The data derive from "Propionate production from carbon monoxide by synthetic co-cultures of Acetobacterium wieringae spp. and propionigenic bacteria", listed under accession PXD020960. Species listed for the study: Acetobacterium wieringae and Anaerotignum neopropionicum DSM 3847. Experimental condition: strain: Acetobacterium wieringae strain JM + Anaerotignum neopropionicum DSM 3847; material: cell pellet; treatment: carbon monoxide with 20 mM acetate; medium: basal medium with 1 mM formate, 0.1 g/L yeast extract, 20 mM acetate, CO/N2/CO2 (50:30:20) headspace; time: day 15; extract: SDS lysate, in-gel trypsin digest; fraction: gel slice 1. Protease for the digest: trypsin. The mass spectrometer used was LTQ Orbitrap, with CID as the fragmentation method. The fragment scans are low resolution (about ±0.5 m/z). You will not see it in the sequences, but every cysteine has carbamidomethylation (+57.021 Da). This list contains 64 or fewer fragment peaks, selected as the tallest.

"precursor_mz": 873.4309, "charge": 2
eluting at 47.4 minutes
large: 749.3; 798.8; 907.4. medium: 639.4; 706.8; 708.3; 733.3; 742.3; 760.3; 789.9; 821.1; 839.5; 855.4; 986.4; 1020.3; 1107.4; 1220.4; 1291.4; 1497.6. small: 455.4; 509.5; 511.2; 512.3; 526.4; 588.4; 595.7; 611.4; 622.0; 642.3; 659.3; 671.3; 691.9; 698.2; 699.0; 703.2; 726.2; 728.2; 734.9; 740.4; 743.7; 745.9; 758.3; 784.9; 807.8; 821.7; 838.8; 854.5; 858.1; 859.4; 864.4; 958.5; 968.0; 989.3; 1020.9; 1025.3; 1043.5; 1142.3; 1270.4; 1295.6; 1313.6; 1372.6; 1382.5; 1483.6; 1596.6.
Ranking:
1. ALAAQALSIFGDHSDVM: confident
PTMs: none
Molecular formula: C76H120N20O25S
Matched intensity: 73%
Precursor neutral mass: 1744.847 Da
Order not fixed by the main ion series: A1-A3, A4-Q5, D12-H13
Assignments: b6 at 526.4; a7 at 611.4; b7 at 639.4; y6 at 703.2; b8-H2O at 708.3; b8 at 726.2; y7-H2O at 742.3; y14++ at 745.9; b15++ at 749.3; y7 at 760.3; b16-H2O++ at 789.9; b16++ at 798.8; b9 at 839.5; precursor-H2O++ at 864.4; y8 at 907.4; b10 at 986.4; y9 at 1020.3; b11 at 1043.5; y10 at 1107.4; y11 at 1220.4; y12 at 1291.4; b13 at 1295.6; b14 at 1382.5; b15 at 1497.6; b16 at 1596.6